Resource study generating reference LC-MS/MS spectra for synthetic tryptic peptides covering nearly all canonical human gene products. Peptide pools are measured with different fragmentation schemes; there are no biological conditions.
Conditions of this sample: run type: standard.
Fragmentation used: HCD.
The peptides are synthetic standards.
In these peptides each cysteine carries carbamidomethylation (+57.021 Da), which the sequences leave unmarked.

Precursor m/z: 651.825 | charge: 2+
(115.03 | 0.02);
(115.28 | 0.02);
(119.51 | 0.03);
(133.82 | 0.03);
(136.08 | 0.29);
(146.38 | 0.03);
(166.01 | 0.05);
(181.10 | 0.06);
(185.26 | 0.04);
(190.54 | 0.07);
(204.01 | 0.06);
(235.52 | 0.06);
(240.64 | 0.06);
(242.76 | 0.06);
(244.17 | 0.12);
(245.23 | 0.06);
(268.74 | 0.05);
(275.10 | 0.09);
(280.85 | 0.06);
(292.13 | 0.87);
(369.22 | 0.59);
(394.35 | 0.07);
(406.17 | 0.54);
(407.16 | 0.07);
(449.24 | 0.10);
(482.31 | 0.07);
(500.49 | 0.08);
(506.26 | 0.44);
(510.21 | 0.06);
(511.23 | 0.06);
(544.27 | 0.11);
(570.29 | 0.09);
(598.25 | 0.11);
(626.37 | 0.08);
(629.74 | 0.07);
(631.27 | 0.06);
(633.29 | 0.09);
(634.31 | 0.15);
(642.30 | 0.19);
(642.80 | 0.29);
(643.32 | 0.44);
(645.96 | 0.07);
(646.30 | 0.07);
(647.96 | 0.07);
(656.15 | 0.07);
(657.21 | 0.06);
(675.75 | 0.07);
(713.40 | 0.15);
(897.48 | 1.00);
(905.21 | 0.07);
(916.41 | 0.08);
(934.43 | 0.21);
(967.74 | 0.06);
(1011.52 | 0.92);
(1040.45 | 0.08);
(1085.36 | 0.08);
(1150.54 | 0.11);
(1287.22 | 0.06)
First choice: YQNPSSGSLPPR
Confidence: 99%
Theoretical neutral mass: 1301.6364 Da | Matched intensity: 65% | Neutral mass: 1301.635 Da
Ions assigned: 136.08 Imm-Y, 275.10 b2-NH3, 292.13 b2, 369.22 y3, 406.17 b3, 449.24 y9²⁺, 482.31 y4, 506.26 y10²⁺, 570.29 y11²⁺, 626.37 y6, 643.32 precursor-NH3²⁺, 713.40 y7, 897.48 y9, 916.41 b9-H2O, 934.43 b9, 1011.52 y10